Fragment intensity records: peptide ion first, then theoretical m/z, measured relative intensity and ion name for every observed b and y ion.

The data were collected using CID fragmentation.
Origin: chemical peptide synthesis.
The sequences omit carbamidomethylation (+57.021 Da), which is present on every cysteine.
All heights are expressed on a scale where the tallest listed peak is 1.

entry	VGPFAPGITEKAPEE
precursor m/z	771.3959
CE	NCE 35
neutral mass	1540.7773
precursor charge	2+
#Peak m/z,Intensity,Annotation
374.156,0.14,y(3)
401.218,0.02,b(4)
445.193,0.06,y(4)
472.255,0.24,b(5)
535.772,0.03,y(10)^2+
569.308,0.02,b(6)
571.290,0.02,y(11)^2+
573.288,0.04,y(5)
584.822,0.01,b(12)^2+
626.330,0.04,b(7)
633.348,0.02,b(13)^2+
644.825,0.01,y(12)^2+
693.351,0.36,y(13)^2+
697.869,0.13,b(14)^2+
702.330,0.04,y(6)
721.862,0.09,y(14)^2+
739.414,0.19,b(8)
803.378,0.14,y(7)
840.461,0.03,b(9)
916.462,0.03,y(8)
969.504,0.03,b(10)
973.484,0.04,y(9)
1070.536,1.00,y(10)
1097.599,0.05,b(11)
1141.573,0.10,y(11)
1168.636,0.27,b(12)
//

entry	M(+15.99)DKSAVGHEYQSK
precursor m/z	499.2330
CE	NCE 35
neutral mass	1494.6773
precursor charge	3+
#Peak m/z,Intensity,Annotation
234.145,0.04,y(2)
263.070,0.03,b(2)
353.165,0.01,b(7)^2+
362.203,0.02,y(3)
391.165,0.03,b(3)
396.188,0.17,y(6)^2+
421.695,0.13,b(8)^2+
424.698,0.06,y(7)^2+
478.197,1.00,b(4)
486.216,0.27,b(9)^2+
509.751,0.02,y(9)^2+
525.267,0.14,y(4)
549.234,0.03,b(5)
553.267,0.26,y(10)^2+
567.748,0.05,b(10)^2+
617.315,0.14,y(11)^2+
631.777,0.06,b(11)^2+
648.302,0.06,b(6)
654.309,0.17,y(5)
674.828,0.09,y(12)^2+
675.293,0.10,b(12)^2+
705.324,0.05,b(7)
791.368,0.02,y(6)
848.390,0.03,y(7)
//

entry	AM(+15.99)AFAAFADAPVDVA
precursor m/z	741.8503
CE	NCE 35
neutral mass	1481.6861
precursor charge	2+
#Peak m/z,Intensity,Annotation
437.185,0.12,b(4)
500.271,0.63,y(5)
508.222,0.12,b(5)
571.309,0.46,y(6)
579.260,0.54,b(6)
686.336,0.33,y(7)
726.328,1.00,b(7)
757.373,0.54,y(8)
797.365,0.38,b(8)
904.441,0.50,y(9)
912.392,0.42,b(9)
975.478,0.17,y(10)
983.429,0.79,b(10)
1046.515,0.12,y(11)
1179.550,0.21,b(12)
1294.577,0.46,b(13)
//

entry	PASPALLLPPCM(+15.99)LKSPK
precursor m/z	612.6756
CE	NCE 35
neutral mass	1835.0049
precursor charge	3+
#Peak m/z,Intensity,Annotation
244.166,0.01,y(2)
256.129,0.07,b(3)
331.198,0.03,y(3)
353.182,0.01,b(4)
424.219,0.02,b(5)
488.751,0.02,y(8)^2+
537.303,1.00,b(6)
572.377,0.02,y(5)
593.820,0.29,y(10)^2+
650.387,0.23,b(7)
706.904,0.18,y(12)^2+
719.412,0.02,y(6)
742.422,0.06,y(13)^2+
753.415,0.02,b(14)^2+
763.471,0.14,b(8)
790.949,0.48,y(14)^2+
796.931,0.09,b(15)^2+
834.465,0.66,y(15)^2+
845.457,0.02,b(16)^2+
860.524,0.01,b(9)
869.983,0.11,y(16)^2+
976.495,0.05,y(8)
1073.548,0.27,y(9)
1186.632,0.01,y(10)
//

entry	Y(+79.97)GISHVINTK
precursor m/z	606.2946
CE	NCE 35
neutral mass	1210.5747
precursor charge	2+
#Peak m/z,Intensity,Annotation
248.160,0.20,y(2)
301.058,0.13,b(2)
356.211,0.06,y(6)^2+
362.203,0.50,y(3)
369.155,0.03,b(6)^2+
399.727,0.20,y(7)^2+
414.142,0.12,b(3)
456.269,0.18,y(8)^2+
475.287,0.62,y(4)
482.718,0.06,b(8)^2+
484.780,0.17,y(9)^2+
501.174,0.12,b(4)
533.242,0.05,b(9)^2+
574.356,0.47,y(5)
638.233,0.33,b(5)
711.415,0.58,y(6)
737.302,0.61,b(6)
798.447,1.00,y(7)
850.386,0.97,b(7)
911.531,0.02,y(8)
964.429,0.55,b(8)
968.552,0.02,y(9)
1065.476,0.18,b(9)
//

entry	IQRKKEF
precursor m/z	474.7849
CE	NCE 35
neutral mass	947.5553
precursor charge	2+
#Peak m/z,Intensity,Annotation
166.086,0.05,y(1)
242.150,0.04,b(2)
295.129,0.04,y(2)
327.724,0.35,b(5)^2+
354.214,0.05,y(5)^2+
392.245,1.00,b(6)^2+
398.251,0.07,b(3)
418.243,0.21,y(6)^2+
423.224,0.22,y(3)
526.346,0.23,b(4)
551.319,0.06,y(4)
654.441,0.41,b(5)
707.420,0.11,y(5)
783.484,0.03,b(6)
835.478,0.06,y(6)
//

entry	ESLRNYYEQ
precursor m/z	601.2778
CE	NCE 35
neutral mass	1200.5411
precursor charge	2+
#Peak m/z,Intensity,Annotation
217.082,0.03,b(2)
276.119,0.27,y(2)
382.190,0.02,b(6)^2+
439.182,0.31,y(3)
463.722,0.05,b(7)^2+
486.267,0.18,b(4)
493.241,0.09,y(7)^2+
528.243,0.27,b(8)^2+
536.757,0.14,y(8)^2+
716.289,0.13,y(5)
763.373,0.35,b(6)
872.390,0.08,y(6)
926.437,0.78,b(7)
985.474,0.06,y(7)
1055.479,1.00,b(8)
//

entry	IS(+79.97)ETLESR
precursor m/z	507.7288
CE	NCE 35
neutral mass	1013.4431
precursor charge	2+
#Peak m/z,Intensity,Annotation
175.119,0.12,y(1)
262.151,1.00,y(2)
281.090,0.13,b(2)
303.166,0.02,y(5)^2+
367.688,0.04,y(6)^2+
391.194,0.46,y(3)
410.132,0.09,b(3)
451.187,0.17,y(7)^2+
605.325,0.30,y(5)
624.264,0.05,b(5)
734.368,0.28,y(6)
753.307,0.11,b(6)
840.339,0.03,b(7)
901.366,0.19,y(7)
//

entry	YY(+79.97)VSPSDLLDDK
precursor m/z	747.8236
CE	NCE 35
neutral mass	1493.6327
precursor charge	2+
#Peak m/z,Intensity,Annotation
262.140,0.04,y(2)
377.167,0.05,y(3)
407.100,0.30,b(2)
451.727,0.01,y(8)^2+
490.251,0.06,y(4)
495.243,0.01,y(9)^2+
506.169,0.30,b(3)
544.777,0.02,y(10)^2+
593.201,0.25,b(4)
603.335,0.04,y(5)
666.292,0.07,y(11)^2+
690.253,0.04,b(5)
718.362,0.05,y(6)
805.394,0.03,y(7)
892.312,0.03,b(7)
902.447,0.78,y(8)
989.479,1.00,y(9)
1005.396,0.05,b(8)
1088.547,0.18,y(10)
1118.481,0.06,b(9)
1233.508,0.06,b(10)
1348.534,0.05,b(11)
//